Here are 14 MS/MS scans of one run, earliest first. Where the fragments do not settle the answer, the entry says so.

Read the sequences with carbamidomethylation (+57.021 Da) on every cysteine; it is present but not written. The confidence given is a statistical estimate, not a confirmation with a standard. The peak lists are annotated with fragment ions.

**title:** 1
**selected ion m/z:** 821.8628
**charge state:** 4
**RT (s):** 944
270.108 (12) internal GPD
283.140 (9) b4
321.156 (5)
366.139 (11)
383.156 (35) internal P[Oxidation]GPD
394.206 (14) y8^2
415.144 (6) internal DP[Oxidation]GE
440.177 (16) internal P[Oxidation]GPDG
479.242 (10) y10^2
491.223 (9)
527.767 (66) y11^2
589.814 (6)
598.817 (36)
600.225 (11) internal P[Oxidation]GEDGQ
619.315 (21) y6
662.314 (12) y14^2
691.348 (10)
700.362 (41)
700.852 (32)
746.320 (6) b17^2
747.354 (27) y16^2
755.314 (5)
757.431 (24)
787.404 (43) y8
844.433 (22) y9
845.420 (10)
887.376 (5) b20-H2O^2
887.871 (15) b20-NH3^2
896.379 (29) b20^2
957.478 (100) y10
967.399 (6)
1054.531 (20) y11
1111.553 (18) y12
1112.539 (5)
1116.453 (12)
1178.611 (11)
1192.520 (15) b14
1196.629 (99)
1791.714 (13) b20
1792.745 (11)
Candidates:
  GPAGPP[Oxidation]GGP[Oxidation]GDKGDP[Oxidation]GEDGQP[Oxidation]GPDGPP[Oxidation]GPAGTTGQR [speculative]

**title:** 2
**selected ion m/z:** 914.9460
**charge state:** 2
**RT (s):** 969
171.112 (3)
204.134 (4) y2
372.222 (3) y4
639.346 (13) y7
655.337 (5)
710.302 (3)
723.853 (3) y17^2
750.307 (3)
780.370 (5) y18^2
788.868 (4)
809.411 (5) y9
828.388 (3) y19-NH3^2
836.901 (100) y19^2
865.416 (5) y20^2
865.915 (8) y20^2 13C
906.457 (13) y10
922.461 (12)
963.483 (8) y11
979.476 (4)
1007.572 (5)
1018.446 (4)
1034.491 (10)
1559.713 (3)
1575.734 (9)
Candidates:
  VGP[Oxidation]P[Oxidation]GPSGNAGPP[Oxidation]GPP[Oxidation]GPAGK [speculative]
  VGPP[Oxidation]GP[Oxidation]SGNAGPP[Oxidation]GPP[Oxidation]GPAGK [speculative]
  VGPP[Oxidation]GPSGNAGP[Oxidation]P[Oxidation]GPP[Oxidation]GPAGK [speculative]
Too few site-determining ions to place the modification firmly.

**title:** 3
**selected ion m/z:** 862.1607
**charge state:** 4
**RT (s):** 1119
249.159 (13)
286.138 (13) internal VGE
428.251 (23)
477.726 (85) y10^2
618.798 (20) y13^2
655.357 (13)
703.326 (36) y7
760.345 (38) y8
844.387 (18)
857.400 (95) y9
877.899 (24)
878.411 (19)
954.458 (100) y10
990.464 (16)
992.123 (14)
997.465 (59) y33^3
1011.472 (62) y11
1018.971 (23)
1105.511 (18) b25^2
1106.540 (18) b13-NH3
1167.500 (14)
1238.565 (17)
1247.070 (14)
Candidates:
  GLVGEP[Oxidation]GPAGSKGESGNKGEP[Oxidation]GSAGPQGPPGPSGEEGK [speculative]

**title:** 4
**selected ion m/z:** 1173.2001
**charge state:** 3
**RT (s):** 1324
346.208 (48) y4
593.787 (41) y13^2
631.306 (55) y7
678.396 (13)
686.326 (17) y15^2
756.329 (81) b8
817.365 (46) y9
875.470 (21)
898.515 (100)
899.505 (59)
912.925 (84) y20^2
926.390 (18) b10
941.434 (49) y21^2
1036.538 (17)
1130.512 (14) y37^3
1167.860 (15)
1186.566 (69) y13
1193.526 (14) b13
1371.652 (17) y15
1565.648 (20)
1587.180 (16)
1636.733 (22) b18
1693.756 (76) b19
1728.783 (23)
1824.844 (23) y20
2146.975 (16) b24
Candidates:
  GAP[Oxidation]GDRGEP[Oxidation]GPP[Oxidation]GPAGFAGPP[Oxidation]GADGQP[Oxidation]GAKGEP[Oxidation]GDAGAK [speculative]

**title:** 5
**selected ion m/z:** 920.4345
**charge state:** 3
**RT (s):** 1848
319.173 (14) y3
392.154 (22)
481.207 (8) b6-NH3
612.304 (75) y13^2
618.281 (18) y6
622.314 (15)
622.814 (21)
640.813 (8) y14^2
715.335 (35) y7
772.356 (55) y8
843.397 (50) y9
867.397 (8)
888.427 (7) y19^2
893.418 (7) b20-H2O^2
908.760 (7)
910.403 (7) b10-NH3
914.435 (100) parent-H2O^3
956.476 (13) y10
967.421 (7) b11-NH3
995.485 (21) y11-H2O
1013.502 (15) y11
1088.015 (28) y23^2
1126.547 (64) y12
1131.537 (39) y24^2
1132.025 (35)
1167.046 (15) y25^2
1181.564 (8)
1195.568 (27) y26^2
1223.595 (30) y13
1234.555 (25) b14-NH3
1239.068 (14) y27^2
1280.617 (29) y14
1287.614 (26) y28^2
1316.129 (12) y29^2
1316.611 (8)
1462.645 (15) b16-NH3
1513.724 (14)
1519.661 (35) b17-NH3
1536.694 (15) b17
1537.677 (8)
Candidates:
  QGPSGASGERGPP[Oxidation]GPMGPP[Oxidation]GLAGPP[Oxidation]GESGR [fair]

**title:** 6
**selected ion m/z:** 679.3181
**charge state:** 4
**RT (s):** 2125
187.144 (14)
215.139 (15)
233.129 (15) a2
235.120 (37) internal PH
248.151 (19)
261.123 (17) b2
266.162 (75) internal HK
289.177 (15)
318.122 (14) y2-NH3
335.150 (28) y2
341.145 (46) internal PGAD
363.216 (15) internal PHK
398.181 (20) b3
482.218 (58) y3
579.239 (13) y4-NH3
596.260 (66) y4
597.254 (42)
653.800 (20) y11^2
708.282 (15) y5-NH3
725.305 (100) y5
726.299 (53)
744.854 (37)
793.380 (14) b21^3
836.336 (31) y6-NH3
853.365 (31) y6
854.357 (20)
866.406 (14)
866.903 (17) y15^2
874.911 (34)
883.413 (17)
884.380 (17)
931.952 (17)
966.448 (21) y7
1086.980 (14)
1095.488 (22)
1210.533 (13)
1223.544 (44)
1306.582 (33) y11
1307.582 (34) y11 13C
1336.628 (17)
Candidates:
  YPHKPEIN[Deamidated]STTHPGADLQENFCR via the M+2 peak [fair]
  YPHKPEINSTTHPGADLQENFCR via the M+3 peak [speculative]
The extra dalton could be deamidation or an isotope peak.

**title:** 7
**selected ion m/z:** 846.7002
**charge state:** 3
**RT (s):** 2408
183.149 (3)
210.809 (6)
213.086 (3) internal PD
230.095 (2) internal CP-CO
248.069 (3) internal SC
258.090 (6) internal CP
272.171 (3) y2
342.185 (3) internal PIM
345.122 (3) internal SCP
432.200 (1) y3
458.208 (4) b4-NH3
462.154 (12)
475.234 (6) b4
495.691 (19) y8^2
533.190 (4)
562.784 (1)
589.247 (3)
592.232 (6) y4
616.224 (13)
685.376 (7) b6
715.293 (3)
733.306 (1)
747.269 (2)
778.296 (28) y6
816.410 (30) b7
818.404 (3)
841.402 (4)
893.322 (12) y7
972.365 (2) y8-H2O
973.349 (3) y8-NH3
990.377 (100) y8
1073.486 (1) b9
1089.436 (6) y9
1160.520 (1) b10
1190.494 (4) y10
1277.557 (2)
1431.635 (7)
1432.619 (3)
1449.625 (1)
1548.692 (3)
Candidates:
  KVSCPIMPCSN[Deamidated]ATVPDGECCPR via the M+2 peak [fair]
  KVSCPIMPCSNATVPDGECCPR via the M+3 peak [speculative]
The extra dalton could be deamidation or an isotope peak.

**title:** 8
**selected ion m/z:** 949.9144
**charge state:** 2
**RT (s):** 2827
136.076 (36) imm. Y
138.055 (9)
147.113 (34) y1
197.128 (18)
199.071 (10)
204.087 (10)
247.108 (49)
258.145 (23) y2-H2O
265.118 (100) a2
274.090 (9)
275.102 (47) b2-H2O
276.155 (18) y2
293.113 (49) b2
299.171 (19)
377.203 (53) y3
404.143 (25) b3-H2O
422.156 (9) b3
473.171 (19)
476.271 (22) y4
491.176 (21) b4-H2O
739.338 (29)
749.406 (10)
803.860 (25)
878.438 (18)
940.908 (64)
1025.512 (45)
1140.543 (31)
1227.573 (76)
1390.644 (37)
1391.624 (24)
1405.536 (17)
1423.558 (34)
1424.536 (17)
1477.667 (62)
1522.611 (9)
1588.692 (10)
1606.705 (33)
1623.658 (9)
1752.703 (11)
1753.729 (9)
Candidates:
  EYESYSDFERN[Deamidated]VTEK via the M+2 peak [fair]

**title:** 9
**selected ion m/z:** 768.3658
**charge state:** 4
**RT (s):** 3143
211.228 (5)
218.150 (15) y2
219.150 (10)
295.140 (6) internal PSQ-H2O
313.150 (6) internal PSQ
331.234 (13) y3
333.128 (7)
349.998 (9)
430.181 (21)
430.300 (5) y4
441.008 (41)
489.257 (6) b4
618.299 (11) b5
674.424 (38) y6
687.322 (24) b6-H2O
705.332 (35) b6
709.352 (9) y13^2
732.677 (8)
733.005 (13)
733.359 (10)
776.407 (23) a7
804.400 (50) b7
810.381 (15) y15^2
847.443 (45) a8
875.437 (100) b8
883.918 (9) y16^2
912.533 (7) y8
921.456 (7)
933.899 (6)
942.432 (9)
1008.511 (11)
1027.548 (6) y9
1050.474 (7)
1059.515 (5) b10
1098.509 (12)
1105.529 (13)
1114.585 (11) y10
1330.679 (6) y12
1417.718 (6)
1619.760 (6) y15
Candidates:
  RGQFESVAPSQNFSDSSESDTHPFVIAK via the M+3 peak [fair]
  RGQFESVAPSQN[Deamidated]FSDSSESDTHPFVIAK via the M+2 peak [speculative]
The extra dalton could be deamidation or an isotope peak.

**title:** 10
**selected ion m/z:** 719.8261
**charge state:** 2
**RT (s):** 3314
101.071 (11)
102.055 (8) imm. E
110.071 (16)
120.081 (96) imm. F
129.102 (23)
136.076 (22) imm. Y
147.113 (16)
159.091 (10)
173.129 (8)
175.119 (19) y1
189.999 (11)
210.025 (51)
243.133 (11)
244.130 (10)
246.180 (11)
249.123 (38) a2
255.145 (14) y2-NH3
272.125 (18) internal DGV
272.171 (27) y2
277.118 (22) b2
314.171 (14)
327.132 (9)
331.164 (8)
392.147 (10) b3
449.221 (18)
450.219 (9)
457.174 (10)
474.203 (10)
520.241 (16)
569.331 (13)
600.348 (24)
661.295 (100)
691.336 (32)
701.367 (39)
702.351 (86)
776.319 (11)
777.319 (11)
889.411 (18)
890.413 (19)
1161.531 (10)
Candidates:
  FEDGVLDP[Oxidation]DYPR [speculative]

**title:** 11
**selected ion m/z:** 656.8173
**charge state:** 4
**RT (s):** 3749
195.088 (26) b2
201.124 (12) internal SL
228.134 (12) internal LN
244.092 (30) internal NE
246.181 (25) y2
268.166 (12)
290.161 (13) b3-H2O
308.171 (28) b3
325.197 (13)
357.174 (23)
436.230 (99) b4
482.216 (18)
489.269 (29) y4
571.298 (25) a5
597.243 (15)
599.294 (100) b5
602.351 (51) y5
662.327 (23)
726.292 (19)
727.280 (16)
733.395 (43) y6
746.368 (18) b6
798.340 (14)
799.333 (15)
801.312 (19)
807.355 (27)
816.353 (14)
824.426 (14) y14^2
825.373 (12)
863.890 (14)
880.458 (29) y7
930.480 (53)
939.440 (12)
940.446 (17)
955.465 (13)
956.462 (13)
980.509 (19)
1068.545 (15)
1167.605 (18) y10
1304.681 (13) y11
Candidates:
  HGIQYFNN[Deamidated]NTQHSSLFMLNEVK via the M+2 peak [tentative]
  HGIQYFN[Deamidated]NNTQHSSLFMLNEVK via the M+2 peak [speculative]
  HGIQYFNNN[Deamidated]TQHSSLFMLNEVK via the M+2 peak [speculative]

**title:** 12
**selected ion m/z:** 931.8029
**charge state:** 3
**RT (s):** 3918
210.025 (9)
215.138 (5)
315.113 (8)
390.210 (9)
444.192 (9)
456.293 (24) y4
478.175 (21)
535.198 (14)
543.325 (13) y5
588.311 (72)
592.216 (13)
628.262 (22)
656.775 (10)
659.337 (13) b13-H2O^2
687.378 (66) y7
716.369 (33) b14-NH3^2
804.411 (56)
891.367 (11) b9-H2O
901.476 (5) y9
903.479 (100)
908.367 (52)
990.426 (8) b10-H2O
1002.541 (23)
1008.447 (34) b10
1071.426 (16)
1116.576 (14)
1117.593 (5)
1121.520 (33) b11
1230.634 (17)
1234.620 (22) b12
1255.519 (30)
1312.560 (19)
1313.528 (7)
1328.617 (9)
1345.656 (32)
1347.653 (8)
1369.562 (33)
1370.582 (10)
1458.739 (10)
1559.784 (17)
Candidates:
  NKGCSSSTSVLLTLDNNVVN[Deamidated]GSSPAIR via the M+2 peak [good]
Modifications: deamidation on N20

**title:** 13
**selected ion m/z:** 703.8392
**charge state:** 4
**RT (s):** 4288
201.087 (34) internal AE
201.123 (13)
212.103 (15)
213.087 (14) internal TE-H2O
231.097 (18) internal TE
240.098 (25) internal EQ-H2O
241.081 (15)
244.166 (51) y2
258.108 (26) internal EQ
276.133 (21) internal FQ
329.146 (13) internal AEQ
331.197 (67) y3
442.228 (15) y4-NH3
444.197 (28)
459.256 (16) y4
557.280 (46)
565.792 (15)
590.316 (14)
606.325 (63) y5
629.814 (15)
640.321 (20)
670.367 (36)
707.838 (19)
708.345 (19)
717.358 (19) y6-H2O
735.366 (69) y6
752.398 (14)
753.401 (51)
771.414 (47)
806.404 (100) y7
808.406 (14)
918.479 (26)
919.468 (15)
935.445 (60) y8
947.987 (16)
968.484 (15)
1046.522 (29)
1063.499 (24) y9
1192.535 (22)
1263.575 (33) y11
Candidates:
  LPTQN[Deamidated]ITFQTESSVAEQEAEFQSPK via the M+2 peak [tentative]
  LPTQNITFQ[Deamidated]TESSVAEQEAEFQSPK via the M+2 peak [speculative]
  LPTQ[Deamidated]NITFQTESSVAEQEAEFQSPK via the M+2 peak [speculative]
  LPTQNITFQTESSVAEQEAEFQSPK via the M+3 peak [speculative]
The extra dalton could be deamidation or an isotope peak.

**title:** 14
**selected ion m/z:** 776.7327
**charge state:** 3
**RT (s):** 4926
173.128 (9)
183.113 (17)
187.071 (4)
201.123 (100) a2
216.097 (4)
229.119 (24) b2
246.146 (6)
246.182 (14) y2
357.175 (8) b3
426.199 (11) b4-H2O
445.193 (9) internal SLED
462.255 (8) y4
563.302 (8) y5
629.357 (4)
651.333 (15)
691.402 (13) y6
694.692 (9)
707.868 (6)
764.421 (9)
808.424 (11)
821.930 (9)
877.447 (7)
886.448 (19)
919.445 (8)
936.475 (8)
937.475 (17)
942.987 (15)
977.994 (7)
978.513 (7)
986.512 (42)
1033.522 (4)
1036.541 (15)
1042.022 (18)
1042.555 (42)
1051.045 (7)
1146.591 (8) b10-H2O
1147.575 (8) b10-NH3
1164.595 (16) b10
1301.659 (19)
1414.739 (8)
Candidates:
  DLQSLEDILHQVEN[Deamidated]KTSEVK via the M+2 peak [fair]
  DLQSLEDILHQ[Deamidated]VENKTSEVK via the M+2 peak [speculative]

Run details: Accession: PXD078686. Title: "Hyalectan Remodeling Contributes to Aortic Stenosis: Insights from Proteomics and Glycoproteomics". Species of origin: Homo sapiens. Sample conditions: material: aortic valve leaflet; extract: 4 M guanidine hydrochloride extract (core matrisome), deglycosylated. Proteins were subjected to digestion with trypsin. Tandem mass spectra were obtained on Q Exactive HF by means of HCD fragmentation.